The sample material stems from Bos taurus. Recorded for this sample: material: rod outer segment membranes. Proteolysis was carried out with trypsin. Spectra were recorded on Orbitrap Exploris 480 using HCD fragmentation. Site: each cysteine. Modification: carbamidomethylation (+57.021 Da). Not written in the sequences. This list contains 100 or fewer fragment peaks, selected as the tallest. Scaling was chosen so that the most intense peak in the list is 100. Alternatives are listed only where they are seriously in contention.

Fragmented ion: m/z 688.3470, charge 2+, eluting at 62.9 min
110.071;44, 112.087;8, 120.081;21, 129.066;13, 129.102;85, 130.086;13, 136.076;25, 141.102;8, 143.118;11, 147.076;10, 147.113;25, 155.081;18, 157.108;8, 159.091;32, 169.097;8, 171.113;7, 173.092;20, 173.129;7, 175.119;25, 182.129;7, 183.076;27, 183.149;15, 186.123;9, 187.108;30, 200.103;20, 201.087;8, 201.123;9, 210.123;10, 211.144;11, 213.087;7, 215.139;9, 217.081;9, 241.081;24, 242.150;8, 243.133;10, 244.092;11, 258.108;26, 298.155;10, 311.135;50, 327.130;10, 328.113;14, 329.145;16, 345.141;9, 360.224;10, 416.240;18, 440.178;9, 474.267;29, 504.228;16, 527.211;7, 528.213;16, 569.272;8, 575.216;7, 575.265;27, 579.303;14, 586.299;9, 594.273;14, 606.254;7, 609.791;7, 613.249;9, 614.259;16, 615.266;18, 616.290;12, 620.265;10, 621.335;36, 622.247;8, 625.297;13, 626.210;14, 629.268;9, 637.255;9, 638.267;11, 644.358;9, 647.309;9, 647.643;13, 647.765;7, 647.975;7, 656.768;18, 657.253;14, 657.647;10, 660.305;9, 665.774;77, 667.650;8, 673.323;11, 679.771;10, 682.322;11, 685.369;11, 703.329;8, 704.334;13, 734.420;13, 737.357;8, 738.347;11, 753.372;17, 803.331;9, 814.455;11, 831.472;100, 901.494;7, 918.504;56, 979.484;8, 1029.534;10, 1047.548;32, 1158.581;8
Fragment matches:
147.113 → y1
360.224 → y3
474.267 → y4
621.335 → y5
734.420 → y6
831.472 → y7
416.240 → y7++
918.504 → y8
1047.548 → y9
201.087 → b2
329.145 → b3
129.102 → y1-H2O
130.086 → y1-NH3
1029.534 → y9-H2O
1158.581 → y10-NH3
579.303 → y10-H2O++
183.076 → b2-H2O
311.135 → b3-H2O
440.178 → b4-H2O
527.211 → b5-H2O
173.092 → a2
327.130 → internal QES-H2O
345.141 → internal QES
586.299 → internal PLFNN
685.369 → internal PLFNNV
120.081 → imm. F
Possible sequences:
- EAQESPLFNNVK [very strong]
Mods: none; Calculated mass: 1374.6779 Da; Precursor mass error: +1.1 ppm; From protein: Vacuolar protein-sorting-associated protein 25 (VPS25, Q5E9A6); Position in protein: 53-64; Taxon: Bos taurus; Observed mass: 1374.679 Da; Specificity: one end was not made by the enzyme; Residues the ladder does not order: E1-A2, N10-V11